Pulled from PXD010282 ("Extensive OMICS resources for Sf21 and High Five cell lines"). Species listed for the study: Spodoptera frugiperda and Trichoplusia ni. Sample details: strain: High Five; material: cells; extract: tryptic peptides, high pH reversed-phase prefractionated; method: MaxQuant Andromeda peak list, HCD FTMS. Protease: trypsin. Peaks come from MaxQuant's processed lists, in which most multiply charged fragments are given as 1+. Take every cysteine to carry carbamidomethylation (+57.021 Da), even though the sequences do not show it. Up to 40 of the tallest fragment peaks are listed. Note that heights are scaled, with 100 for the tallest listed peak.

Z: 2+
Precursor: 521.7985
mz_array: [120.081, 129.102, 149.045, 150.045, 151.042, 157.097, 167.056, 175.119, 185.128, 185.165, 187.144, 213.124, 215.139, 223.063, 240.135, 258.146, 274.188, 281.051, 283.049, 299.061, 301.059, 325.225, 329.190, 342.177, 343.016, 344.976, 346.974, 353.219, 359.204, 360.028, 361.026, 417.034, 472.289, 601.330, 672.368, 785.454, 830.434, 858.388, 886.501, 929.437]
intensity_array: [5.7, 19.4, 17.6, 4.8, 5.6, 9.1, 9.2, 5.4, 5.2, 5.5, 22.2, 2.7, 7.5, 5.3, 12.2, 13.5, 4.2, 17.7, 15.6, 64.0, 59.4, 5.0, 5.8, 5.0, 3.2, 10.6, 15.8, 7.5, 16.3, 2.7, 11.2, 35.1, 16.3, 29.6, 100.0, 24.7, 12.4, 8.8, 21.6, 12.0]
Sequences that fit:
- GVTIAELPSR	confident
Elemental formula: C45H79N13O15 | Theoretical neutral mass: 1041.5819 Da | Precursor error: +0.6 ppm | Bond coverage: 7 of 9 | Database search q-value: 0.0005 | Precursor neutral mass: 1041.582 Da | Order not shown by the fragments: G1-V2, P8-S9
Explained peaks:
129.102,a2
157.097,b2
175.119,y1
185.128,int IA
187.144,int TI-CO
215.139,int TI
240.135,b3-H2O
258.146,b3
342.177,y3-NH3
353.219,b4-H2O
359.204,y3
472.289,y4
601.330,y5
672.368,y6
785.454,y7
886.501,y8